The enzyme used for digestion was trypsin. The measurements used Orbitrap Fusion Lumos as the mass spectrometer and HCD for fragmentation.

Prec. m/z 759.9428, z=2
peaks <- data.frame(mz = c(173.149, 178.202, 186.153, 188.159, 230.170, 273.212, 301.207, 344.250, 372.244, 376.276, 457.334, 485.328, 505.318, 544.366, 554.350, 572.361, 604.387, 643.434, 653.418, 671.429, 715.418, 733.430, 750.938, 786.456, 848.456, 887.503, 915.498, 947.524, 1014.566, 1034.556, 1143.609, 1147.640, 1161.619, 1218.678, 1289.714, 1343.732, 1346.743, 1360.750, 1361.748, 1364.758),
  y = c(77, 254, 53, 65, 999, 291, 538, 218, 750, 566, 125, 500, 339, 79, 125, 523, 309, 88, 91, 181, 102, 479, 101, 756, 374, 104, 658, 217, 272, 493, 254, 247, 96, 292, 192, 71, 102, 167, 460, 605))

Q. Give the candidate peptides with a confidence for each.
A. [TMT6plex]-AALSVDEVEK[TMT6plex] (confident, 99%)

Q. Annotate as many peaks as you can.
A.
tag ion 230.170
a1 273.212
b1 301.207
a2 344.250
b2 372.244
y1 376.276
a3 457.334
b3 485.328
y2 505.318
a4 544.366
b4-18 554.350
b4 572.361
y3 604.387
a5 643.434
b5-18 653.418
b5 671.429
y4-18 715.418
y4 733.430
parent-18(2+) 750.938
b6 786.456
y5 848.456
a7 887.503
b7 915.498
y6 947.524
b8 1014.566
y7 1034.556
b9 1143.609
y8 1147.640
y9 1218.678

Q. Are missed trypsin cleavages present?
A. None present.

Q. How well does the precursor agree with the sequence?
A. The computed m/z is 759.9426; the error is therefore +0.2 ppm.

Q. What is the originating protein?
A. Eukaryotic translation initiation factor 4 gamma 1 (Eif4g1, Q6NZJ6), residues 1235 to 1244.